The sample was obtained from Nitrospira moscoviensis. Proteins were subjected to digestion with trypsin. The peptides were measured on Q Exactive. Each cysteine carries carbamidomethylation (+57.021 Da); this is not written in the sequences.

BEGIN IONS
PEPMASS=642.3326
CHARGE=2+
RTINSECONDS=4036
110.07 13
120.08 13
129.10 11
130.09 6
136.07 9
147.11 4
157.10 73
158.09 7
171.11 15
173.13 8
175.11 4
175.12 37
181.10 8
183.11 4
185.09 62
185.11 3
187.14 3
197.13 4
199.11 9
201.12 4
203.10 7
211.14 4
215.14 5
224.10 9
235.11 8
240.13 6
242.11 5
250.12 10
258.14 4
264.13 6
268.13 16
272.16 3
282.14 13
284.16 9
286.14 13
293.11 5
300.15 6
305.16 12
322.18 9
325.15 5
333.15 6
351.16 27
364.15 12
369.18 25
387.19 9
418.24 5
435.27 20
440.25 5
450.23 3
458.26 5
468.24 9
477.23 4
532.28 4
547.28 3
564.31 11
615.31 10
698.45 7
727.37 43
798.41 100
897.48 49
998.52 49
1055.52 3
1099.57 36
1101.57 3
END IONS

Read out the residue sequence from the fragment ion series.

The precursor sits at m/z 642.3326 with charge 2+, so the neutral mass is 1282.651 Da.

The y-ion series, read from the C-terminus, with a start of 19.018 (water plus a proton):
y1 175.12: +156.10 = R
y2 322.18: +147.06 = F
y3 435.27: +113.09 = L/I
y4 564.31: +129.04 = E
y5 727.37: +163.06 = Y
y6 798.41: +71.04 = A
y7 897.48: +99.07 = V
y8 998.52: +101.04 = T
y9 1099.57: +101.05 = T
Step from the final y ion to the whole peptide (MH+): 184.09 = a gap that fits P + S (order open)

The b series goes from the N-terminus, and its starting value is a proton (1.007):
b2 185.09: +184.08 = a gap that fits P + S (order open)
b3 286.14: +101.05 = T
b4 387.19: +101.05 = T

Sequence with mass gaps: [184.08 Da]TTVAYELFR. L stands for leucine or isoleucine, which have the same mass.

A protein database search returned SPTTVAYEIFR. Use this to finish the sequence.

SP accounts for the 184.08 gap (calc. 184.085).
Calculated mass 1282.656 Da; observed 1282.651 Da.

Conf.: very high
Assignments: y1 = 175.12 | y2 = 322.18 | y3 = 435.27 | y4 = 564.31 | y5 = 727.37 | y6 = 798.41 | y7 = 897.48 | y8 = 998.52 | y9 = 1099.57 | b2 = 185.09 | b3 = 286.14 | b4 = 387.19 | y1-NH3 = 158.09 | y2-NH3 = 305.16 | y3-NH3 = 418.24 | y4-NH3 = 547.28 | b3-H2O = 268.13 | b4-H2O = 369.18 | b5-H2O = 468.24 | a2 = 157.10 | a3 = 258.14 | internal VA = 171.11 | internal TV-CO = 173.13 | internal TT-CO = 175.11 | internal PT-H2O = 181.10 | internal TV-H2O = 183.11 | internal PT = 199.11 | internal TV = 201.12 | internal TT = 203.10 | internal AY = 235.11 | internal TVA = 272.16 | internal PTT-H2O = 282.14 | internal YE = 293.11 | internal PTT = 300.15 | internal AYE = 364.15 | internal AYEI = 477.23 | Imm-F = 120.08 | Imm-Y = 136.07